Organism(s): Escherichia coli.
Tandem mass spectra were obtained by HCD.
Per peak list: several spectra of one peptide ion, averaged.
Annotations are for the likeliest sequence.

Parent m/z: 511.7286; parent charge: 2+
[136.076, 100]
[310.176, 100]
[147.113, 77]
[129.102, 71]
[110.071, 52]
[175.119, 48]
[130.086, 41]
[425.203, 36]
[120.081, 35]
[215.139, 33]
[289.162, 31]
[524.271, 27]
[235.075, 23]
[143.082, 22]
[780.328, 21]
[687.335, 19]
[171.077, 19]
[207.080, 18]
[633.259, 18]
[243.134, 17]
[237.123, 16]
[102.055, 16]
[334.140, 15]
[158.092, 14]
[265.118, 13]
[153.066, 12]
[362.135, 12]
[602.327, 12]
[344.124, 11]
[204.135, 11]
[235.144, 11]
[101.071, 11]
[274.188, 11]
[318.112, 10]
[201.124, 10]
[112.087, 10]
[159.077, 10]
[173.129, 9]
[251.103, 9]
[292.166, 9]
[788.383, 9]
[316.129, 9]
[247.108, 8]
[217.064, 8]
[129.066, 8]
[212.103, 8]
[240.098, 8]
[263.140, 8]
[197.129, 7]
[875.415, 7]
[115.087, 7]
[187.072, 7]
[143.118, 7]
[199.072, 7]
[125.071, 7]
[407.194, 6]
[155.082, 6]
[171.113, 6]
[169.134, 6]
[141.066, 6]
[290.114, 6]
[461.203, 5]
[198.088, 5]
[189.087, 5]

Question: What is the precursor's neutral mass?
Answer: 1021.443 Da, which is the difference m/z − 1.00728 multiplied by 2.

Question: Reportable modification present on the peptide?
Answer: Yes. On the peptide: oxidation on M1.

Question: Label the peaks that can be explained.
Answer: y1 = 147.113 | y2 = 310.176 | y3 = 425.203 | y4 = 524.271 | y5 = 687.335 | y6 = 788.383 | y7 = 875.415 | b2 = 235.075 | y1-H2O = 129.102 | y1-NH3 = 130.086 | y2-H2O = 292.166 | y3-H2O = 407.194 | b2-CH4SO = 171.077 | b2-H2O = 217.064 | b3-H2O = 318.112 | a2 = 207.080 | ST internal = 189.087 | YV-CO internal = 235.144 | TY-CO internal = 237.123 | TY-H2O internal = 247.108 | YV internal = 263.140 | TY internal = 265.118 | imm Y = 136.076

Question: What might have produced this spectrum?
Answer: M(ox)STYVDYK, very high, 99%

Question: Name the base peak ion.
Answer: Assignment for m/z 136.076: imm Y, i.e. the immonium ion of tyrosine.

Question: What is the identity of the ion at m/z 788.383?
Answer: m/z 788.383 is identified as y6, representing the last 6 residues (TYVDYK), charge 1+.

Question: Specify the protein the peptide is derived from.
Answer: Outer membrane porin N (ompN, P77747), residues 340 to 347 (other genes whose proteins hold it: 1).

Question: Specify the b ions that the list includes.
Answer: b2.